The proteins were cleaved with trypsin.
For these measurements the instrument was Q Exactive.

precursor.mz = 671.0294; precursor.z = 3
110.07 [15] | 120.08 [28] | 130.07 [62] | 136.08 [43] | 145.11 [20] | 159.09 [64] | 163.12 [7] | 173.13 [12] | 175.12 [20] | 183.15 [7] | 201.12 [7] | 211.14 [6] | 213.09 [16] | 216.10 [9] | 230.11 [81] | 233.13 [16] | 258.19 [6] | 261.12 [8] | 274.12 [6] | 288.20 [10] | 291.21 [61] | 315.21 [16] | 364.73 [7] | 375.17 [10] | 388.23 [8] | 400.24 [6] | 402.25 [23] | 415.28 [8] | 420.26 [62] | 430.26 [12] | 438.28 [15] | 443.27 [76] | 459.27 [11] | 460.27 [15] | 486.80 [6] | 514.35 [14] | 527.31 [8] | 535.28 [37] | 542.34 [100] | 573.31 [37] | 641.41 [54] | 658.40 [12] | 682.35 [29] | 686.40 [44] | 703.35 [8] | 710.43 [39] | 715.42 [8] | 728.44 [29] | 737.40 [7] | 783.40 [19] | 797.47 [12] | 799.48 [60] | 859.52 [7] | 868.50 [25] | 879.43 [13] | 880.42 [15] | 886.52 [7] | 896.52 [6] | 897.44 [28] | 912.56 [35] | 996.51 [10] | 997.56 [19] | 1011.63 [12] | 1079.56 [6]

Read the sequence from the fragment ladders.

Given a precursor m/z of 671.0294 and a charge of 3+, the neutral mass equals 2010.066 Da.

With water plus a proton (19.018) as the starting point, the y ladder from the C-terminus reads:
y1 291.21: +272.19 = K(+144.10)
y2 420.26: +129.05 = E
y3 535.28: +115.02 = D
y4 682.35: +147.07 = F
y5 783.40: +101.05 = T
y6 897.44: +114.04 = N
y7 996.51: +99.07 = V
From: last y ion; to: whole peptide (MH+); difference: 1014.56 = an unassigned stretch

Reading the b ions from the N-terminus, with a proton (1.007) as the start:
b2 315.21: +314.20 = possibly A + V, or G + L/I, after taking off the terminal +144.10 (order not shown)
b3 443.27: +128.06 = Q
b4 542.34: +99.07 = V
b5 641.41: +99.07 = V
b6 728.44: +87.03 = S

The complement of y 996.51 lies 287.13 from b 728.44: possibly M + R, or T + W (order not shown)

Partial sequence: [gap 314.20]QVVS[gap 287.13]VNTFDEK[iTRAQ4plex].

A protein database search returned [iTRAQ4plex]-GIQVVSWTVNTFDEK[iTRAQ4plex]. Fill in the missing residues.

314.20: [iTRAQ4plex]-GI, 314.208 by calculation
287.13: WT, 287.127 by calculation
Total: 2010.067 Da calculated, 2010.066 Da from the precursor.

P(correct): 0.99
Peak labels: 291.21 -> y1, 420.26 -> y2, 535.28 -> y3, 682.35 -> y4, 783.40 -> y5, 897.44 -> y6, 996.51 -> y7, 315.21 -> b2, 443.27 -> b3, 542.34 -> b4, 641.41 -> b5, 728.44 -> b6, 402.25 -> y2-H2O, 879.43 -> y6-H2O, 880.42 -> y6-NH3, 710.43 -> b6-H2O, 997.56 -> b8-H2O, 415.28 -> a3, 514.35 -> a4, 173.13 -> TV-CO internal, 201.12 -> TV internal, 216.10 -> NT internal, 274.12 -> SW internal, 375.17 -> SWT internal, 120.08 -> imm. F, 159.09 -> imm. W, 145.11 -> tag ion